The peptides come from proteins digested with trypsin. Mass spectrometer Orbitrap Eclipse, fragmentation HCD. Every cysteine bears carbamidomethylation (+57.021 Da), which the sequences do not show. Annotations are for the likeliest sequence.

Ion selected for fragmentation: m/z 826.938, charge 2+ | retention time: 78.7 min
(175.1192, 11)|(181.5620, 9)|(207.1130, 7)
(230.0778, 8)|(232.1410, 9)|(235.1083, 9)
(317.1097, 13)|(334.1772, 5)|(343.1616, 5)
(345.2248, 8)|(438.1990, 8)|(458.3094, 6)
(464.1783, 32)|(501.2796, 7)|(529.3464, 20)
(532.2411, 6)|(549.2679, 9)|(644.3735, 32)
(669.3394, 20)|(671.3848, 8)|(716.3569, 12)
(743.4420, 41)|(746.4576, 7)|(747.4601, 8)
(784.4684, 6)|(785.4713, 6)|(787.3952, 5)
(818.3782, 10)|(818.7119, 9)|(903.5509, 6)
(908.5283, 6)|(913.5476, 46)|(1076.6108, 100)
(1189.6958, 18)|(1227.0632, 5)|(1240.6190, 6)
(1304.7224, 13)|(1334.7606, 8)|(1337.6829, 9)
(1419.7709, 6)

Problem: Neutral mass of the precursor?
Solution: 1651.861 Da, found by subtracting 1.00728 from the m/z and multiplying the difference by 2.

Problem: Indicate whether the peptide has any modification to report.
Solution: Yes, as follows: acetylation on K7.

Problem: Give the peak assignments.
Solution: {"y(1) +R": 175.12, "y(2) +G": 232.14, "y(3) +L": 345.22, "y(4) +L": 458.31, "y(5) +A": 529.35, "y(6) +D": 644.37, "y(7) +V": 743.44, "y(8) +K(+42.01)": 913.55, "y(9) +Y": 1076.61, "y(10) +I": 1189.70, "y(11) +D": 1304.72, "b(2) +FS": 235.11, "b(4) +ND": 464.18, "a(2)": 207.11, "int ND": 230.08, "int SND": 317.11, "int YK(+42.01)": 334.18, "int NDI": 343.16}

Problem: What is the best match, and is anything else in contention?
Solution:
* FSNDIYK(+42.01)VDALLGR (99%)